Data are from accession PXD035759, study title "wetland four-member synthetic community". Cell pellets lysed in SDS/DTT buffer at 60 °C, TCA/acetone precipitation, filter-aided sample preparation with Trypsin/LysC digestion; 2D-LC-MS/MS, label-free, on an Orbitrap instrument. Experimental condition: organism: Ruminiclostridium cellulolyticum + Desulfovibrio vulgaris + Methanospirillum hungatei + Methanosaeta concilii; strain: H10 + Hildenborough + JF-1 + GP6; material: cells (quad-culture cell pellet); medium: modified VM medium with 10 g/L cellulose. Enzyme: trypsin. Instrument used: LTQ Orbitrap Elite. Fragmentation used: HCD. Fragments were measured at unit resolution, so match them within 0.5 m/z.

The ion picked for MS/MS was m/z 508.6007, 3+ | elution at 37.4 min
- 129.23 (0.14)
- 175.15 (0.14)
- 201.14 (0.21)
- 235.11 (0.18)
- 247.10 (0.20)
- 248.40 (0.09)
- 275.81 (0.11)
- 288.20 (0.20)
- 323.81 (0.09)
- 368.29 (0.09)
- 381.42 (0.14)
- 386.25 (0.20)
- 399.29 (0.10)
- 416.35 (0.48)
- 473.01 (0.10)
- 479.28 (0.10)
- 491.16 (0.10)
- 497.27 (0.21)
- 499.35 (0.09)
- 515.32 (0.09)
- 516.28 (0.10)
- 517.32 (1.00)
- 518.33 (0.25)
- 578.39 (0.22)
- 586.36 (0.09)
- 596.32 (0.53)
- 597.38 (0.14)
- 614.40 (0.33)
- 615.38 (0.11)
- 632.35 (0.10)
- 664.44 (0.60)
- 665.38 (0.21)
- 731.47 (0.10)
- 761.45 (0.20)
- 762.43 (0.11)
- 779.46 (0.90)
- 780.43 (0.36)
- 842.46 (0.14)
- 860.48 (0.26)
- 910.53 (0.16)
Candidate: EVKGTVMDFTQLR
Est. probability: 99%
Also possible: none found
Modifications: none | Theoretical neutral mass: 1522.7814 Da | Precursor error: -0.7 ppm | Explained intensity: 70% | Bond coverage: 8 of 12 | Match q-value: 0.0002 | Protein: Aldose 1-epimerase (Ccel_1431, B8I1I7) | Organism: Ruminiclostridium cellulolyticum | Order not fixed by the main ion series: E1-T5
Identified fragments: 175.15 [y(1)] | 201.14 [a(2)] | 288.20 [y(2)] | 381.42 [y(6)-H2O^2+] | 386.25 [a(4)] | 399.29 [y(3)-NH3] | 416.35 [y(3)] | 499.35 [y(4)-H2O] | 515.32 [b(5)] | 517.32 [y(4)] | 518.33 [y(4) 13C] | 614.40 [b(6)] | 615.38 [b(6) 13C] | 664.44 [y(5)] | 665.38 [y(5) 13C] | 761.45 [y(6)-H2O] | 762.43 [y(6)-H2O 13C] | 779.46 [y(6)] | 780.43 [y(6) 13C] | 842.46 [b(8)-H2O] | 860.48 [b(8)] | 910.53 [y(7)]